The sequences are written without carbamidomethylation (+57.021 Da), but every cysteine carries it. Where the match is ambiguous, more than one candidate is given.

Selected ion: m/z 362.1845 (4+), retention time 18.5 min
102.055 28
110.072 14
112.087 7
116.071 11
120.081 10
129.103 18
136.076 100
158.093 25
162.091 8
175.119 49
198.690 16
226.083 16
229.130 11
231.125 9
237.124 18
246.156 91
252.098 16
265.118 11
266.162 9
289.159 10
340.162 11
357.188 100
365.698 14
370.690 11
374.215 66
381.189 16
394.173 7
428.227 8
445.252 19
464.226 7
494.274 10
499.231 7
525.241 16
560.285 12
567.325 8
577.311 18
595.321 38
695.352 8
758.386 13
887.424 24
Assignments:
  175.119 y1 +R
  246.156 y2 +A
  374.215 y3 +Q
  445.252 y4 +A
  266.162 b2 +KH
  381.189 b3 +D
  494.274 b4 +I
  595.321 b5 +T
  758.386 b6 +Y
  887.424 b7 +E
  158.093 y1-NH3
  229.130 y2-NH3
  357.188 y3-NH3
  428.227 y4-NH3
  577.311 b5-H2O
  289.159 b5-H2O^2
  370.690 b6-H2O^2
  567.325 a5
  237.124 internal TY-CO
  265.118 internal TY
  102.055 imm E
  110.072 imm H
  112.087 imm R-NH3
  136.076 imm Y
Candidates, best first:
  KHDITYENAQAR (99%)
PTMs: none | Theoretical neutral mass: 1444.7059 Da | Intensity explained: 79% | Bond coverage: 10 of 11 | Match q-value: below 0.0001 | Measured neutral mass: 1444.709 Da

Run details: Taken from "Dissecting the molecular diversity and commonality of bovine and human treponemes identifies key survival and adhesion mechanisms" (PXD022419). Recorded for this sample: organism: Treponema phagedenis; material: cell pellet. Protein digestion was performed with trypsin. The instrument used was Q Exactive.